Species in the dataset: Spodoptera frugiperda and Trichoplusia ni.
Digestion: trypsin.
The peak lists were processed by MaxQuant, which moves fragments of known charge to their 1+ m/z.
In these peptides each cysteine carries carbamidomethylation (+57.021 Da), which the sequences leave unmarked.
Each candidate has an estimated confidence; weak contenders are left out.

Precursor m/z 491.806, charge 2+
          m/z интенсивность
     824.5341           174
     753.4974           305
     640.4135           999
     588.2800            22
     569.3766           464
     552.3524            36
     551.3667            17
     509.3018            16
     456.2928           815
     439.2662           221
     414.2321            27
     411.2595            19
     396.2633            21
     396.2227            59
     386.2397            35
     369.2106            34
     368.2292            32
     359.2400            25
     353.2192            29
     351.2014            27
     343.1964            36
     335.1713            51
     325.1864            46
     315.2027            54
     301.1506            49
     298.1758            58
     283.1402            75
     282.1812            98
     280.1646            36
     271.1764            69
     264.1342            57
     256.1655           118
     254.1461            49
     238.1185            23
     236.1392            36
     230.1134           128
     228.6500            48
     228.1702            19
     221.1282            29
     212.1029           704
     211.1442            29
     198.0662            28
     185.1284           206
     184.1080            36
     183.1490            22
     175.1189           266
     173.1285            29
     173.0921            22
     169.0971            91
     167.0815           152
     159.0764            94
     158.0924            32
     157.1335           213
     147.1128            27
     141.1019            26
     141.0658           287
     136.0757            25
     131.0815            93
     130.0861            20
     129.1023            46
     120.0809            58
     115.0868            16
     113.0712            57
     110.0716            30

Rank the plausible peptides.
GTALALPALR, almost certain

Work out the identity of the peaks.
y6 at 640.4135, y4 at 456.2928, b3-H2O at 212.1029, y5 at 569.3766, y7 at 753.4974, b2-H2O at 141.0658, y1 at 175.1189, y4-NH3 at 439.2662, internal AL-CO at 157.1335, internal AL at 185.1284, y8 at 824.5341, b3 at 230.1134, internal ALA at 256.1655, internal ALP at 282.1812, b2 at 159.0764, a2 at 131.0815, internal PA at 169.0971, y2-NH3 at 271.1764, b5-H2O at 396.2227, a4 at 315.2027, b4-H2O at 325.1864, b4 at 343.1964, y5-NH3 at 552.3524, a5 at 386.2397, y1-NH3 at 158.0924, internal LP at 211.1442, internal ALPA at 353.2192, b5 at 414.2321, internal PA-CO at 141.1019, y3 at 359.2400, internal LP-CO at 183.1490, internal TA at 173.0921

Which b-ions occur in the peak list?
b2, b3, b4 and b5.